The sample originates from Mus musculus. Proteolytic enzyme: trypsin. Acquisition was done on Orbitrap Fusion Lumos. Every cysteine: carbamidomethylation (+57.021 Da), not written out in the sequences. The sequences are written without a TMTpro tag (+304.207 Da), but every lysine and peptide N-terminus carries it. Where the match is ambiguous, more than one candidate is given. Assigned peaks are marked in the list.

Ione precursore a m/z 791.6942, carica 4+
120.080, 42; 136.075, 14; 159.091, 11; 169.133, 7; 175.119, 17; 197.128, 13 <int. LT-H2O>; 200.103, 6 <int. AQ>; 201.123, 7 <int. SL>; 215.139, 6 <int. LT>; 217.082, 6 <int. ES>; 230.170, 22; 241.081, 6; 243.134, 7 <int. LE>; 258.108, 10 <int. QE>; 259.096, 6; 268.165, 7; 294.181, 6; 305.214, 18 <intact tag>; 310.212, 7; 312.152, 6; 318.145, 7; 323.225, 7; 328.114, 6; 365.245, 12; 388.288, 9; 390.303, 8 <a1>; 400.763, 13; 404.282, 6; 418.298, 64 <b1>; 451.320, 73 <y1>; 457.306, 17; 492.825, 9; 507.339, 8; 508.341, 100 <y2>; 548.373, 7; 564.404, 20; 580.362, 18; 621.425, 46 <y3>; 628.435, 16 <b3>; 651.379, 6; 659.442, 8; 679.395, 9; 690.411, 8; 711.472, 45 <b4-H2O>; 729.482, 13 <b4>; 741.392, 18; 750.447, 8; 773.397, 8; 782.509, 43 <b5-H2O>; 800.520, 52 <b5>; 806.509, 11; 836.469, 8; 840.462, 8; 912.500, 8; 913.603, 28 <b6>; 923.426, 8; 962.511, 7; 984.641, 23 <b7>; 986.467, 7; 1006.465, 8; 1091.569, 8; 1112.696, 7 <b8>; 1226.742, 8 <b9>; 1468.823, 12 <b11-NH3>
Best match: LPLTALAQNMQEASAQLEESLLGK - highly likely
Mods: only the fixed ones; Molecular formula: C126[13C]14H237N31[15N]4O44S; Calculated mass: 3162.7455 Da; Precursor error: +0.7 ppm; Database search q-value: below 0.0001; Observed mass: 3162.748 Da